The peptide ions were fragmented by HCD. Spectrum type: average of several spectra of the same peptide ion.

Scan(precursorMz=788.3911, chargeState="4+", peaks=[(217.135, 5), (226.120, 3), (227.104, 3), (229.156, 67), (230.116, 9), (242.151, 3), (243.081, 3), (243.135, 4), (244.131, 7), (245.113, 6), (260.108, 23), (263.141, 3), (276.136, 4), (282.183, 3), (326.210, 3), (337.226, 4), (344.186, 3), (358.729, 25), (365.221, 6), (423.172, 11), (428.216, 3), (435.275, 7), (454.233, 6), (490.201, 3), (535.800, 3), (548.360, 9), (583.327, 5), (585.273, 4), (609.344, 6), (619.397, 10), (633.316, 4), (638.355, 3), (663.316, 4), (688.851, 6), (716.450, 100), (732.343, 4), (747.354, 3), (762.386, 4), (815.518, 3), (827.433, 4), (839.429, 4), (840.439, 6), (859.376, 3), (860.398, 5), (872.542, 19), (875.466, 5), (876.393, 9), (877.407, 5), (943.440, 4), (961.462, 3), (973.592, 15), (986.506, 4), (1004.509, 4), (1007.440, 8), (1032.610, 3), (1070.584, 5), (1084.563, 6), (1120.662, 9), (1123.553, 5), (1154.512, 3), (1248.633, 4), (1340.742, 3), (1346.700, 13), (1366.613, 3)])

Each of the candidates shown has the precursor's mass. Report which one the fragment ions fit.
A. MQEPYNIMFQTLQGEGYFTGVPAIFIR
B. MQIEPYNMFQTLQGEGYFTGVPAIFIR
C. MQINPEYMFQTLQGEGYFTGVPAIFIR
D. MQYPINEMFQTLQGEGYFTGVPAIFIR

D = MQYPINEMFQTLQGEGYFTGVPAIFIR. Per candidate, the matched b and y ions number 14 for A, 14 for B, 14 for C and 17 for D.

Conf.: very high, 99%
Marked peaks: 435.28 -> y3+; 548.36 -> y4+; 619.40 -> y5+; 716.45 -> y6+; 358.73 -> y6++; 815.52 -> y7+; 872.54 -> y8+; 973.59 -> y9+; 1120.66 -> y10+; 1340.74 -> y12+; 260.11 -> b2+; 423.17 -> b3+; 633.32 -> b5+; 747.35 -> b6+; 876.39 -> b7+; 1007.44 -> b8+; 1154.51 -> b9+; 243.08 -> b2-NH3+; 859.38 -> b7-NH3+; 230.12 -> int(QT); 242.15 -> int(LQ); 276.14 -> int(FQ); 282.18 -> int(PAI); 428.22 -> int(LQGE); 454.23 -> int(PINE); 585.27 -> int(PINEM); 732.34 -> int(PINEMF); 877.41 -> b7+ 13C